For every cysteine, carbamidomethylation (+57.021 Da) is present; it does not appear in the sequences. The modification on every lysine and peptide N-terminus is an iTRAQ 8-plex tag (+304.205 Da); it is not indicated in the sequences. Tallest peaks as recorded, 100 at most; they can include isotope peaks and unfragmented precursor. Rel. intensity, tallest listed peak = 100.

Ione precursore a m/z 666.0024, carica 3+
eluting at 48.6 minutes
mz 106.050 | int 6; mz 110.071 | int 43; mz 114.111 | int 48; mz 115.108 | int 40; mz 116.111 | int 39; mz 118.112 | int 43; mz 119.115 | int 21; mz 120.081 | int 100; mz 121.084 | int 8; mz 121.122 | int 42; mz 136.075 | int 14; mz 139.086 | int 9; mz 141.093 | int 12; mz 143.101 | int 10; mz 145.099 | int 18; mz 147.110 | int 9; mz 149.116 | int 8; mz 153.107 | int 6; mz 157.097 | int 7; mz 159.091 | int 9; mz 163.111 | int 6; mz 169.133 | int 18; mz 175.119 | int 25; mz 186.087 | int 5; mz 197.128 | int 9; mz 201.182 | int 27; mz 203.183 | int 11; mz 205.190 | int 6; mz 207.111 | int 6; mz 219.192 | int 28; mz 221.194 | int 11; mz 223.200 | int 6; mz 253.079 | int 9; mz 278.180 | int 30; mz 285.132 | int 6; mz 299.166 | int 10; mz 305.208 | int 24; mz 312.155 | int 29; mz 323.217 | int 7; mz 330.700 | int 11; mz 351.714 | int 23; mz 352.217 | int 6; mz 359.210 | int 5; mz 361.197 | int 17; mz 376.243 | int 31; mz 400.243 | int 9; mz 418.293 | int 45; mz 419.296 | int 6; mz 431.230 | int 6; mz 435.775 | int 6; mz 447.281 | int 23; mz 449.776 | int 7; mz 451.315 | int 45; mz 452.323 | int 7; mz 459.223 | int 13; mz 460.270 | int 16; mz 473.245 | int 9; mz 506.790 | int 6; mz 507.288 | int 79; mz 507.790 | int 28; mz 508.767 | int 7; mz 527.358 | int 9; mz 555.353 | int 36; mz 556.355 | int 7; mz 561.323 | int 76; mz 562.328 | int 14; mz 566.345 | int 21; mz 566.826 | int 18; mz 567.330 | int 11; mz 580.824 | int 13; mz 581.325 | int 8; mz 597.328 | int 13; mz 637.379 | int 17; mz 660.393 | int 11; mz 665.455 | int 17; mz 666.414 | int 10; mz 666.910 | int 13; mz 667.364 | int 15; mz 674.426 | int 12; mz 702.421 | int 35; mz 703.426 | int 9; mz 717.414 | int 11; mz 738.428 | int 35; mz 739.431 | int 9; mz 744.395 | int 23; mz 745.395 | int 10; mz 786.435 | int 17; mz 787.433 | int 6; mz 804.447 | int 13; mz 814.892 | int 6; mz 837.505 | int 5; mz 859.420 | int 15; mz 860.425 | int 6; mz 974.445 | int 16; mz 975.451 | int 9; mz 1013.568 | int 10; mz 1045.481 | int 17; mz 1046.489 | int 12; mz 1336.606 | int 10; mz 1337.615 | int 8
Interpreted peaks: 175.12 y1 +R, 361.20 y2 +W, 460.27 y3 +V, 597.33 y4 +H, 299.17 y4++, 744.40 y5 +F, 859.42 y6 +D, 974.45 y7 +D, 1045.48 y8 +A, 1336.61 y11 +GSF, 376.24 b1 +A, 447.28 b2 +A, 561.32 b3 +N, 660.39 b4 +V, 717.41 b5 +G, 804.45 b6 +S, 786.44 b6-H2O, 110.07 imm(H), 159.09 imm(W), 114.11 reporter ion, 115.11 reporter ion, 116.11 reporter ion, 118.11 reporter ion, 119.12 reporter ion, 121.12 reporter ion, 562.33 b3 M+1, 745.40 y5 M+1, 787.43 b6-H2O M+1, 860.43 y6 M+1, 975.45 y7 M+1, 1046.49 y8 M+1, 1337.62 y11 M+1
Interpretation: AANVGSFADDFHVWR
Probability correct: 99%
Modifications: only the fixed ones | Elemental formula: C84[13C]7H130N25[15N]O25 | Explained intensity: 39% | Bonds covered: 14 of 14 | Measured neutral mass: 1994.985 Da | Cleavage: one end was not made by the enzyme | Stretches of unproven order: none

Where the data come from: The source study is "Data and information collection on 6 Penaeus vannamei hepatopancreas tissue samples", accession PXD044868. Species of origin: Penaeus vannamei. Experimental condition: material: hepatopancreas; treatment: white spot syndrome virus infection; time: 12 h post infection. Proteins were cut into peptides with trypsin. The peptides were measured on Q Exactive HF.